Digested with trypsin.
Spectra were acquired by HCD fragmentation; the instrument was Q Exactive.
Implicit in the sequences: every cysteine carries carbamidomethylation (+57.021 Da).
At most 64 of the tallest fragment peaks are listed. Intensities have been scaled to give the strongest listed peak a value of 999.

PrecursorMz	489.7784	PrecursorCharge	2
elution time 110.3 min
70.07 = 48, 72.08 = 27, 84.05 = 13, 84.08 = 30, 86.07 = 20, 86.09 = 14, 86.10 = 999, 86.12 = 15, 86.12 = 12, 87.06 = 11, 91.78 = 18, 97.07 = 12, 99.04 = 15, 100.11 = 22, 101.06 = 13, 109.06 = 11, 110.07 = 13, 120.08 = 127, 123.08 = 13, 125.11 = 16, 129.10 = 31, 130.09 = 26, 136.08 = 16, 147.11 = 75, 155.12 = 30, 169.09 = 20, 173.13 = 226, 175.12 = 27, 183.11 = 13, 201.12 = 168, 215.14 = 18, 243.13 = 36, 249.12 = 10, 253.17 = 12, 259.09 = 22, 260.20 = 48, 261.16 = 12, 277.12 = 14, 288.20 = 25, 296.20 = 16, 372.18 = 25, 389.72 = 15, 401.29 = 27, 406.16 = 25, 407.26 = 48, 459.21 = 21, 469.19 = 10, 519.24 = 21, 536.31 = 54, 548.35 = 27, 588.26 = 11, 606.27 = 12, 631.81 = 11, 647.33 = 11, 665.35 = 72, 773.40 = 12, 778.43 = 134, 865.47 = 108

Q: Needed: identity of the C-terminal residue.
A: That is lysine (K).

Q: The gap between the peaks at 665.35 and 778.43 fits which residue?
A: The match is leucine or isoleucine (L/I): gap 113.08, residue mass 113.08.

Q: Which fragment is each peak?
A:
147.11,y1
260.20,y2
407.26,y3
536.31,y4
665.35,y5
778.43,y6
389.72,y6++
865.47,y7
201.12,b2
129.10,y1-H2O
130.09,y1-NH3
647.33,y5-H2O
183.11,b2-H2O
296.20,b3-H2O
173.13,a2
215.14,int LE-CO
243.13,int LE
249.12,int EF-CO
259.09,int EE
261.16,int FI
277.12,int EF
372.18,int LEE
406.16,int EEF
459.21,int SLEE
519.24,int LEEF
84.05,immonium E-H2O
84.08,immonium K-NH3
86.10,immonium L/I
120.08,immonium F

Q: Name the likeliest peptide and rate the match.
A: LSLEEFIK
Match confidence: almost certain, 99%

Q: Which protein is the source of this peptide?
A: Hippocalcin-like protein 1 (Hpcal1, P62748), residues 164 to 171.